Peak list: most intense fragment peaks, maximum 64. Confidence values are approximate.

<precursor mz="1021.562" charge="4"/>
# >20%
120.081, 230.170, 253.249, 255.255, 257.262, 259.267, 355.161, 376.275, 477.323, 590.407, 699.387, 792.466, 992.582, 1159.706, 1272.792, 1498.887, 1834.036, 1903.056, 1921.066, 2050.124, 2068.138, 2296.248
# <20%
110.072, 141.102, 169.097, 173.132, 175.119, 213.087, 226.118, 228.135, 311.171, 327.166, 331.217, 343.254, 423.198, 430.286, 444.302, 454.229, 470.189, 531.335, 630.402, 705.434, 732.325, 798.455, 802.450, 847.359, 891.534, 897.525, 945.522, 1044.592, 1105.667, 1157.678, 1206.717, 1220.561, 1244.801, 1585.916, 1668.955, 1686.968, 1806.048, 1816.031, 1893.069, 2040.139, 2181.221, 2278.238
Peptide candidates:
1. (tmt)-TISVGDK(tmt)LPESTFSFLDPAGEVQTITVSDLTK(tmt) (0.99)
Formula: C175[13C]12H303N38[15N]3O59
Intensity explained: 72%
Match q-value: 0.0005
Protein match: Glutaredoxin-dependent peroxiredoxin (KIW84_031438, A0A9D5AXF8)
Species: Pisum sativum
Neutral mass: 4082.219 Da
Order taken from the database: G5-D6, P9-E10, P18-Q23
Peak identities: Imm-F at 120.081 | internal-PA-CO at 141.102 | internal-PA at 169.097 | internal-DP at 213.087 | internal-PAG at 226.118 | internal-VQ at 228.135 | cleaved tag at 230.170 | b1 at 331.217 | internal-PAGE at 355.161 | y1 at 376.275 | b2 at 444.302 | internal-PAGEV at 454.229 | y2 at 477.323 | b3 at 531.335 | y3 at 590.407 | b4 at 630.402 | y4 at 705.434 | y5 at 792.466 | b6 at 802.450 | y6 at 891.534 | y7 at 992.582 | y8 at 1105.667 | b7 at 1159.706 | y9 at 1206.717 | a8 at 1244.801 | b8 at 1272.792 | b10 at 1498.887 | b11 at 1585.916 | b12-H2O at 1668.955 | b12 at 1686.968 | a13 at 1806.048 | b13-H2O at 1816.031 | b13 at 1834.036 | a14 at 1893.069 | b14 at 1921.066 | a15 at 2040.139 | b15-H2O at 2050.124 | b15 at 2068.138 | b16 at 2181.221 | b17-H2O at 2278.238 | b17 at 2296.248

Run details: In terms of species, the sample is from Lathyrus oleraceus subsp. oleraceus. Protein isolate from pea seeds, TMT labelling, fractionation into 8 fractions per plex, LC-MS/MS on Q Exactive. Conditions of this sample: material: seed protein isolate. Proteins were cut into peptides with trypsin. The peptides were measured on Q Exactive.